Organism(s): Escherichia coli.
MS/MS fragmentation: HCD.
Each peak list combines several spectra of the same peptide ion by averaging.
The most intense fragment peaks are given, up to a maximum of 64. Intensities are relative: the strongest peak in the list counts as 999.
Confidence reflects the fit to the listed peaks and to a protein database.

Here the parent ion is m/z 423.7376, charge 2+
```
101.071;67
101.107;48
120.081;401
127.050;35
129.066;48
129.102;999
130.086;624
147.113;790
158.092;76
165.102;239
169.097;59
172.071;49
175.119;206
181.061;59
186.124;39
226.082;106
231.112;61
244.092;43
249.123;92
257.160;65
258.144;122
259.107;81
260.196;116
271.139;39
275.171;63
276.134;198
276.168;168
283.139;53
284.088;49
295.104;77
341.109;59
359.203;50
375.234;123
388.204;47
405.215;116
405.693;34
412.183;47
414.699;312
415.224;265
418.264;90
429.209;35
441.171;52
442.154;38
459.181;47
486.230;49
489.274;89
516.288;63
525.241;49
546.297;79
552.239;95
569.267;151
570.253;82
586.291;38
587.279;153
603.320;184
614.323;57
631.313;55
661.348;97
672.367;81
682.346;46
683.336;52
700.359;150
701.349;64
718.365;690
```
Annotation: 147.113 [y1 +K], 260.196 [y2 +I], 418.264 [y4 +GT], 661.348 [y6 +NE], 718.365 [y7 +G], 186.124 [b2 +KG], 429.209 [b4 +NE], 486.230 [b5 +G], 587.279 [b6 +T], 700.359 [b7 +I], 129.102 [y1-18], 130.086 [y1-17], 701.349 [y7-17], 169.097 [b2-17], 283.139 [b3-17], 412.183 [b4-17], 569.267 [b6-18], 570.253 [b6-17], 682.346 [b7-18], 683.336 [b7-17], 101.107 [a1], 672.367 [a7], 415.224 [parent-17^2], 172.071 [internal GN], 226.082 [internal NE-18], 244.092 [internal NE]
Candidates, best first:
1) KGNEGTIK [likely, 65%]
2) KGNEGTLK [long shot, 35%]